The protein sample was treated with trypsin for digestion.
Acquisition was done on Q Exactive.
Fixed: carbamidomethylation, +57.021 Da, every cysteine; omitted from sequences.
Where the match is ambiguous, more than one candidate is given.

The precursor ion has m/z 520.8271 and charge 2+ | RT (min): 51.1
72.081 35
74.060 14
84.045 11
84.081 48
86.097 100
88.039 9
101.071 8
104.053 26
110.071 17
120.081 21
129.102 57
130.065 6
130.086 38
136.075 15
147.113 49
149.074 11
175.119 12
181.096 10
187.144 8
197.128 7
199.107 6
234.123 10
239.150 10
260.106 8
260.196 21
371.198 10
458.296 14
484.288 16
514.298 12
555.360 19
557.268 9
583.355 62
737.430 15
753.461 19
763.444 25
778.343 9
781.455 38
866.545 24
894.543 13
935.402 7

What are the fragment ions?
y1 +K	147.113
y2 +L	260.196
y4 +PT	458.296
b4	484.288
b5 +V	583.355
b7 +PT	781.455
b8 +L	894.543
y1-H2O	129.102
y1-NH3	130.086
b2-NH3	239.150
b7-H2O	763.444
a5	555.360
a7	753.461
a8	866.545
int(PT-H2O)	181.096
int(VP)	197.128
int(PT)	199.107
immonium V	72.081
immonium T	74.060
immonium K-NH3	84.081
immonium L/I	86.097
immonium D	88.039

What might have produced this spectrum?
VRDIVPTLK
Match probability: 99%
Other candidates: none close

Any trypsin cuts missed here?
1, C-terminal to R2.

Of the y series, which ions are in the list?
y1, y2 and y4.

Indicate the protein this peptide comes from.
2-hydroxyacyl-CoA lyase 2 (MEDL_56214, A0A8S3UCU0), residues 199 to 207.

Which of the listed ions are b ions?
b4, b5, b7 and b8.